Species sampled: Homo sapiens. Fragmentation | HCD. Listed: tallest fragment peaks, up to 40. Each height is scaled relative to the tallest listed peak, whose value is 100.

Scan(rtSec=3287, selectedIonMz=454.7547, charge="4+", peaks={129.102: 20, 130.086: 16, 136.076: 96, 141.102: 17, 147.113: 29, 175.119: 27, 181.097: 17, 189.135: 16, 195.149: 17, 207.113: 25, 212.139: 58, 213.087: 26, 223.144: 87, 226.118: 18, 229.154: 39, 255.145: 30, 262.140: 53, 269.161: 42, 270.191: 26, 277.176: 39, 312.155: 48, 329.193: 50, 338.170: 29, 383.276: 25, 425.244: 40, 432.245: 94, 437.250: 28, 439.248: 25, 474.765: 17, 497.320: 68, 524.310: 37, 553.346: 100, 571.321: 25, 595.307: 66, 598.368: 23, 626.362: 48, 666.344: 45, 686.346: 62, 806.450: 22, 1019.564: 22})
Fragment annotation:
| m/z | ion |
|---|---|
| 136.076 | imm. Y |
| 432.245 | y4 |
| 497.320 | b4 |
| 595.307 | y5 |
| 262.140 | y2 |
| 626.362 | b5 |
| 666.344 | y6 |
| 147.113 | y1 |
| 270.191 | b2 |
| 383.276 | b3 |
| 439.248 | b8-H2O^2 |
| 598.368 | a5 |
| 806.450 | b7-H2O |
| 1019.564 | b10-H2O |
| 129.102 | y1-H2O |
| 474.765 | b9-H2O^2 |
| 130.086 | y1-NH3 |
Match: RIINEPTAAAIAYGLDK (99%)
Chemical formula: C81H134N22O25 | Theoretical neutral mass: 1814.9890 Da | Intensity explained: 44% | Bonds covered: 9 of 16 | Precursor neutral mass: 1814.990 Da